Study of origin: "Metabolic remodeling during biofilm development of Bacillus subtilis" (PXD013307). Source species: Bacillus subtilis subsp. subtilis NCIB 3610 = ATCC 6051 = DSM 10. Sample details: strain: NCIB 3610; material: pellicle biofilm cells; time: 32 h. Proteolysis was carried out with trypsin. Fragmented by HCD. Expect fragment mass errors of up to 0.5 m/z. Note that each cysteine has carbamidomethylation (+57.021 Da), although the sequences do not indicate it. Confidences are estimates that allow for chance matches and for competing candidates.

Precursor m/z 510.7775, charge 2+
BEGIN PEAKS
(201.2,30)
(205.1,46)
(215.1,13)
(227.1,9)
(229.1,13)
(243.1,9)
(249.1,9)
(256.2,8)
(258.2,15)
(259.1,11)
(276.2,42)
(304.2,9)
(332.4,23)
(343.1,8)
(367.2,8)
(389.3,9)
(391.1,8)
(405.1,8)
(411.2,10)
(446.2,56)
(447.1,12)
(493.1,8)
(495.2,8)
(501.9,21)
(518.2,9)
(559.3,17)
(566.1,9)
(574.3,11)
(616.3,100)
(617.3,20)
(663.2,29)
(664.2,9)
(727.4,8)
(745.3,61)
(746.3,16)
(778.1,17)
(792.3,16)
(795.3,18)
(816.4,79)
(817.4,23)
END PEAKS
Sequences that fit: {"GFAEGLGITR": "high, 99%"}
Formula: C45H73N13O14; Backbone bonds with an ion: 5 of 9; Species: Bacillus subtilis; Measured neutral mass: 1019.540 Da
Assigned peaks:
m/z 205.1: b(2)
m/z 258.2: b(3)-H2O or y(2)-H2O
m/z 276.2: y(2) or b(3)
m/z 389.3: y(3)
m/z 405.1: b(4)
m/z 446.2: y(4)
m/z 447.1: y(4) 13C
m/z 501.9: precursor-H2O²⁺
m/z 559.3: y(5)
m/z 616.3: y(6)
m/z 617.3: y(6) 13C
m/z 727.4: b(8)-H2O or y(7)-H2O
m/z 745.3: y(7) or b(8)
m/z 816.4: y(8)
m/z 817.4: y(8) 13C